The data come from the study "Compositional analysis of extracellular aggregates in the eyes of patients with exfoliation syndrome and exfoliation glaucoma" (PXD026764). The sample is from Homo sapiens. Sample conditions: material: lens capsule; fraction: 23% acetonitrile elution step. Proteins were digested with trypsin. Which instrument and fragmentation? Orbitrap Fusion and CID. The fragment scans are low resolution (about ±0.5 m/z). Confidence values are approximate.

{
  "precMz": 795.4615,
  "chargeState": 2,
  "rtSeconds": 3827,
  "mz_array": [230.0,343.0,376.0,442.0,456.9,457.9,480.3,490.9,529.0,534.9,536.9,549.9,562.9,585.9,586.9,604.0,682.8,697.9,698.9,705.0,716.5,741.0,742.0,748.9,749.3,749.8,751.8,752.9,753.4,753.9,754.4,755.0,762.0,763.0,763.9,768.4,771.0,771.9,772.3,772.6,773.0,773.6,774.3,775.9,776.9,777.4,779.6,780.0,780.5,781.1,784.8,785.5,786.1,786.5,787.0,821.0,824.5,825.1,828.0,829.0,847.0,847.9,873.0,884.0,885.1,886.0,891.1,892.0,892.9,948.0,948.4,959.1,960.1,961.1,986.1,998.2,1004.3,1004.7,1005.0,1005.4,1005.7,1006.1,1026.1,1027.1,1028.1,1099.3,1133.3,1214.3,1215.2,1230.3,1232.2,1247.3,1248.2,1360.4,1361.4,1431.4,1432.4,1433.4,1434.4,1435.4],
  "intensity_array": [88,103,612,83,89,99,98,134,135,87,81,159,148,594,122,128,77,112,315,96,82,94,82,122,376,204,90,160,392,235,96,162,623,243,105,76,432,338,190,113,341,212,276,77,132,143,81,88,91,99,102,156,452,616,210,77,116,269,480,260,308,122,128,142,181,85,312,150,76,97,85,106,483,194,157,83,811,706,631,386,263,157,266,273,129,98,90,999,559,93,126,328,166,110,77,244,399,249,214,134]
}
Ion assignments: b1 343.0 | y1 376.0 | b2 456.9 | y2 490.9 | b3 585.9 | b3 iso1 586.9 | y3 604.0 | b4 698.9 | y4 705.0 | y5 762.0 | y5 iso1 763.0 | prec-H2O(2+) 786.5 | b5 828.0 | b5 iso1 829.0 | b6 885.1 | b6 iso1 886.0 | y6 891.1 | y6 iso1 892.0 | b7 986.1 | y7 1004.3 | b8 1099.3 | y8 1133.3 | b9 1214.3 | b9 iso1 1215.2 | y9-NH3 1230.3 | y9 1247.3 | y9 iso1 1248.2
ID: [+229.1629]-LNEIEGTLN[+0.9840]K[+229.1629]
Confidence: firm, 99%
Lower-ranked matches: n/a
Modifications: a TMT 6/10/11-plex tag on the N-terminus, deamidation on N9 and a TMT 6/10/11-plex tag on K10
Calculated monoisotopic mass: 1588.9078 Da
Error: +0.4 ppm
Share of listed intensity explained: 38%
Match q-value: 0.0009
Source protein: Laminin subunit gamma-1 (LAMC1, P11047)
Location: 1535-1544
Taxon: Homo sapiens
Precursor neutral mass: 1588.908 Da
Residues whose order the peaks leave open: none